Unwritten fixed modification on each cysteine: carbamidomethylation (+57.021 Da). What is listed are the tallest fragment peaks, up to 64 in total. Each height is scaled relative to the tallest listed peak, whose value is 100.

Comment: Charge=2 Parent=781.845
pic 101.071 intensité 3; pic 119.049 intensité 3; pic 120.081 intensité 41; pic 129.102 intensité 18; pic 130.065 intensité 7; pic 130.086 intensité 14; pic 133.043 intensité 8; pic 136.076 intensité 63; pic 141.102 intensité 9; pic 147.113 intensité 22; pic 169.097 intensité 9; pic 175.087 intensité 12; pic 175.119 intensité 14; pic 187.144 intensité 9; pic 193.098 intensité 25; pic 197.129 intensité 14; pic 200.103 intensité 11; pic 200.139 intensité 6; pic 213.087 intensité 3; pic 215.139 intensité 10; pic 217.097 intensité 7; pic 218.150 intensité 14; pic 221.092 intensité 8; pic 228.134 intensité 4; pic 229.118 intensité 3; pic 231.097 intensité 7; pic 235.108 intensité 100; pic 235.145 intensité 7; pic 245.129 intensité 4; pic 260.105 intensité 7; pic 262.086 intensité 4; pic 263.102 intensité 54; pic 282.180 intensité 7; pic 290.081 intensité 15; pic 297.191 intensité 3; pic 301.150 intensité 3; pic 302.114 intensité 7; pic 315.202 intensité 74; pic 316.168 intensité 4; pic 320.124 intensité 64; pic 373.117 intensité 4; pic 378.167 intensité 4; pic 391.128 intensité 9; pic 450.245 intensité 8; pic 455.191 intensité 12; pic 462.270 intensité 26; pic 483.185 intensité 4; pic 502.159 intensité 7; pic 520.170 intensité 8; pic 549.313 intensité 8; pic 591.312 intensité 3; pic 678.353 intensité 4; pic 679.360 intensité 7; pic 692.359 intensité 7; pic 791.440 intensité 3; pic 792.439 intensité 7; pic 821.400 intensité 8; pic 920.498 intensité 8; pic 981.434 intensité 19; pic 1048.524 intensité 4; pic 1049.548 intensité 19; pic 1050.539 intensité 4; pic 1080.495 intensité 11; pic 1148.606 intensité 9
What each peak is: 147.113 (y1 +K), 218.150 (y2 +A), 315.202 (y3 +P), 462.270 (y4 +F), 591.312 (y5 +E), 692.359 (y6 +T), 821.400 (y7 +E), 981.434 (y8 +C), 1080.495 (y9 +V), 263.102 (b2 +DF), 320.124 (b3 +G), 483.185 (b4 +Y), 129.102 (y1-H2O), 130.086 (y1-NH3), 200.139 (y2-H2O), 297.191 (y3-H2O), 302.114 (b3-H2O), 235.108 (a2), 455.191 (a4), 141.102 (int PA-CO), 169.097 (int PA), 193.098 (int GY-CO), 213.087 (int ET-H2O), 221.092 (int GY), 231.097 (int ET), 245.129 (int FP), 260.105 (int VC), 262.086 (int CE-CO), 290.081 (int CE), 373.117 (int CET-H2O), 378.167 (int TEF), 391.128 (int CET), 520.170 (int CETE), 120.081 (imm(F)), 133.043 (imm(C(cam))), 136.076 (imm(Y))
Likeliest peptide: DFGYVCETEFPAK
How sure: high
Other possibilities: -
Mods: only the fixed ones
Chemical formula: C71H99N15O23S
Bonds covered: 11 of 12
Probable co-eluting peptide: LTAQVEQLEVFQR, 2+, precursor 780.92. Ions: 175.119 (y1), 215.139 (b2), 450.245 (y3), 549.313 (y4), 678.353 (y5), 791.440 (y6)

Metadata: Biological source: Homo sapiens. Conditions of this sample: material: fibroblast cells; treatment: interleukin 1-beta; extract: nuclear protein fraction; method: data-dependent LC-MS/MS, Q Exactive, label-free. Peptides were produced with trypsin as the protease. Tandem mass spectra were obtained by HCD.